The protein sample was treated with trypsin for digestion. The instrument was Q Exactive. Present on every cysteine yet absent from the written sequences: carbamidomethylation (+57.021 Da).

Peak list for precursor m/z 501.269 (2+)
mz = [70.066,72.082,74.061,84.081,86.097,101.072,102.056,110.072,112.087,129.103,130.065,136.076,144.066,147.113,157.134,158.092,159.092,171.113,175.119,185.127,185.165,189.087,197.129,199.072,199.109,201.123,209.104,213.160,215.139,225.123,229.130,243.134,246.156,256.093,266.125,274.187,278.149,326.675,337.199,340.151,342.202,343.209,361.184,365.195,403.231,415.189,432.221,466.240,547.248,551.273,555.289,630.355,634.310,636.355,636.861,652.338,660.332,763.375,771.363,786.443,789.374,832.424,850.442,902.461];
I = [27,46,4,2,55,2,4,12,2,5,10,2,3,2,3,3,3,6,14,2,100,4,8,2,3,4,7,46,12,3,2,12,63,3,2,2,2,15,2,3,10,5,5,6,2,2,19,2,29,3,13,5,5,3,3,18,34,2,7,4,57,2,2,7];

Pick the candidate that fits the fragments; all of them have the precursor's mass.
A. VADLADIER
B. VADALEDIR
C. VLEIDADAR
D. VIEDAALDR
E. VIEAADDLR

C; VLEIDADAR. Matched b and y ions by option: 3 for A, 4 for B, 10 for C, 7 for D and 7 for E.

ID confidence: firm, 99%
Annotation:
mz,ion
175.119,y1
246.156,y2
361.184,y3
432.221,y4
547.248,y5
660.332,y6
789.374,y7
902.461,y8
213.160,b2
342.202,b3
158.092,y1-17
229.130,y2-17
415.189,y4-17
771.363,y7-18
185.165,a2
215.139,internal LE-28
225.123,internal LE-18
243.134,internal LE
72.082,imm. V
86.097,imm. L/I
102.056,imm. E
112.087,imm. R-17
Probable co-eluting peptide: HAGVWTPTPPDRAP, 3+, precursor 501.25. Ions: b2 209.104, b3 266.125, y3 343.209, b4 365.195, b5 551.273, y5 555.289, y6 652.338, y8 850.442